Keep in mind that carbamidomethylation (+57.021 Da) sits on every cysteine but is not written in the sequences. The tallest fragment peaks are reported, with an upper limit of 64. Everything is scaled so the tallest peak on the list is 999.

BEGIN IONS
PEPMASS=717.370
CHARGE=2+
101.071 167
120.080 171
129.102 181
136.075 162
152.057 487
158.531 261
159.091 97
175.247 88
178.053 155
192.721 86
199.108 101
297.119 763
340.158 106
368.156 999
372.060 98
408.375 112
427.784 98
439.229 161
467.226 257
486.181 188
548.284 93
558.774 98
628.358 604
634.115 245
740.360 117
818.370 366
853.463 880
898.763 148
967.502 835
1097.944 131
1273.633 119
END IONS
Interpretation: (-17.03)-QGQAVNPQPWLGR [90%]
Matched intensity: 58%
Bonds covered: 5 of 12
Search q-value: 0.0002
Protein: Murein hydrolase activator EnvC (envC, P37690)
Precursor neutral mass: 1432.725 Da
Fragment annotation:
b4: 368.16
y7: 853.46
y8: 967.50
b3: 297.12
y5: 628.36
b5: 467.23
imm. Q: 101.07
a5: 439.23
a4: 340.16
imm. W: 159.09

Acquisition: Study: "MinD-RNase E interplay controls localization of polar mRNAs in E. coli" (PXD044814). The analysed material came from Escherichia coli. Recorded for this sample: strain: chi1488 (minicell-producing); material: minicells (cell poles); extract: anti-GFP pull-down of MS2-GFP-bound RNA, on-bead tryptic digest. enzyme=trypsin. MS instrument: Q Exactive Plus. Charge deconvolution was applied to those fragments whose charge was readable.